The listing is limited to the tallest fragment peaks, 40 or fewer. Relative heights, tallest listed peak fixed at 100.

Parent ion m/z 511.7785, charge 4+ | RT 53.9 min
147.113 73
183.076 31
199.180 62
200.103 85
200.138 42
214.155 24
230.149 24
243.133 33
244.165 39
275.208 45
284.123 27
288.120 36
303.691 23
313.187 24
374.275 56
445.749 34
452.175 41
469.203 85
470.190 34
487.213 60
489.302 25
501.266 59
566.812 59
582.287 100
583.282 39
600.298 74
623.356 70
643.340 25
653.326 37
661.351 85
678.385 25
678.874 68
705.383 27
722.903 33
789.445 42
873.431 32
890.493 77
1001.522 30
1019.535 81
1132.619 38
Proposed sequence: QATEGLAQLIETKGDDVKK (high, 99%)
Modified residues: none | Chemical formula: C87H150N24O32 | Calculated mass: 2043.0848 Da | Error: +0.0 ppm | Explained intensity: 83% | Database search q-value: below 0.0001 | Source protein: Phosphoglucomutase (IGS65_002860, A0AAX1K4R5) | Residues: 65-83 | Order not shown by the fragments: Q1-A2, T3-G5, A7-Q8, G14-D15
What each peak is:
| m/z | ion |
|---|---|
| 147.11 | y1 |
| 183.08 | b2-NH3 |
| 200.10 | b2 |
| 230.15 | TK internal |
| 243.13 | IE internal |
| 275.21 | y2 |
| 284.12 | b3-NH3 |
| 288.12 | TEG internal |
| 313.19 | LAQ internal |
| 374.28 | y3 |
| 445.75 | y8(2+) |
| 469.20 | b5-H2O |
| 470.19 | b5-NH3 |
| 487.21 | b5 |
| 489.30 | y4 |
| 501.27 | y9-H2O(2+) |
| 566.81 | y10(2+) |
| 582.29 | b6-H2O |
| 600.30 | b6 |
| 623.36 | y11(2+) |
| 643.34 | y6-H2O |
| 653.33 | b7-H2O |
| 661.35 | y6 |
| 678.39 | y12-H2O(2+) |
| 678.87 | y12-NH3(2+) |
| 722.90 | y13(2+) |
| 789.45 | y7 |
| 890.49 | y8 |
| 1001.52 | y9-H2O |
| 1019.54 | y9 |
| 1132.62 | y10 |

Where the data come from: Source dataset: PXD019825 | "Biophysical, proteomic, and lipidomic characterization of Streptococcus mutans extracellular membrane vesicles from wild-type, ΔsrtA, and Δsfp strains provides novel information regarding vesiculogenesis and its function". The sample originates from Streptococcus mutans serotype C. Experimental condition: material: cytoplasmic membrane; medium: Terleckyj defined medium; genotype: wild type. Protein cleavage by trypsin. The instrument in this experiment was Q Exactive HF.